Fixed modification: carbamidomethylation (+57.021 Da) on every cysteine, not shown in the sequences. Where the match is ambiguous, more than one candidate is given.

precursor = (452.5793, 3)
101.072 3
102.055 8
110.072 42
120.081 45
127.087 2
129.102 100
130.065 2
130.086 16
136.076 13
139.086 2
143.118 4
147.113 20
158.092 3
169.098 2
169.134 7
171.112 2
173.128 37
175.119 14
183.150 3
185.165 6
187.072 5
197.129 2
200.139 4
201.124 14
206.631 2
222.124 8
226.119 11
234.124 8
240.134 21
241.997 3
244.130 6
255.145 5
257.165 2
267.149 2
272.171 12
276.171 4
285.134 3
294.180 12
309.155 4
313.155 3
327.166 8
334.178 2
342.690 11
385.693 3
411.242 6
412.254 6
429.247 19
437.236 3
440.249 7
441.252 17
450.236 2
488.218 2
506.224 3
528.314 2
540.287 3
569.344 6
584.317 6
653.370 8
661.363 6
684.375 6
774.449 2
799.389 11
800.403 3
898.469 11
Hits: {"EKSIVDDKFFK": "99%"}
Mods: none
Theoretical neutral mass: 1354.7133 Da
Bond coverage: 7 of 10
Observed mass: 1354.716 Da
Order not shown by the fragments: E1-I4
Annotated peaks: a1 = 102.055, F immonium = 120.081, y1-H2O = 129.102, y1-NH3 = 130.086, y1 = 147.113, b2-H2O = 240.134, y2-H2O = 276.171, y2 = 294.180, b3-H2O = 327.166, y5-NH3++ = 334.178, y5++ = 342.690, b4-H2O = 440.249, y3 = 441.252, internal DDKF = 506.224, y4 = 569.344, y5 = 684.375, y6 = 799.389, y7 = 898.469

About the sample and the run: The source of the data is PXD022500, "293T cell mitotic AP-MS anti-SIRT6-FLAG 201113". Origin (species): Homo sapiens. Recorded for this sample: strain: HEK293T; material: cells; treatment: paclitaxel (mitotic arrest); time: mitosis; medium: DMEM with 10% fetal bovine serum; extract: anti-FLAG immunoprecipitation, in-gel digest. Proteins were digested with trypsin. Setup: Q Exactive HF, HCD.